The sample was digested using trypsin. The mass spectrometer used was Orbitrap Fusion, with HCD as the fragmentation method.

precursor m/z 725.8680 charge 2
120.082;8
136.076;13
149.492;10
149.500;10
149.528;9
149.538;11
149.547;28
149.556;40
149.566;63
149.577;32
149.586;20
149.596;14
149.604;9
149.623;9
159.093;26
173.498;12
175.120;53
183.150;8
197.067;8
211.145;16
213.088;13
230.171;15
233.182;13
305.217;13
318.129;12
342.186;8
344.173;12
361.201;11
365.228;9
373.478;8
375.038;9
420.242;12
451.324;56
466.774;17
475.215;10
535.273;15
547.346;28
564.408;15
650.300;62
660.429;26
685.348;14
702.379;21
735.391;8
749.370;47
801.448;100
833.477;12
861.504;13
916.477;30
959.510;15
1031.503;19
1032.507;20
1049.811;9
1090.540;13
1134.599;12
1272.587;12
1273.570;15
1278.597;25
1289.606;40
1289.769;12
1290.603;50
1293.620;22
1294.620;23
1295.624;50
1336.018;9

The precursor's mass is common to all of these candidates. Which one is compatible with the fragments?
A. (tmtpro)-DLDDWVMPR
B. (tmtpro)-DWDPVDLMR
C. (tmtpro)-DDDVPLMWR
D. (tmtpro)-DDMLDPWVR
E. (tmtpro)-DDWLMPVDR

C, which is (tmtpro)-DDDVPLMWR. The b and y ion matches total 3 for A, 4 for B, 12 for C, 5 for D and 5 for E.

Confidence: high
Interpreted peaks: 159.093 imm. W, 175.120 y1, 305.217 whole tag, 342.186 int(PLM), 344.173 y2-NH3, 361.201 y2, 420.242 b1, 475.215 y3-NH3, 535.273 b2, 650.300 b3, 685.348 y5-NH3, 702.379 y5, 749.370 b4, 801.448 y6, 916.477 y7, 959.510 b6, 1031.503 y8, 1032.507 y8 iso1, 1090.540 b7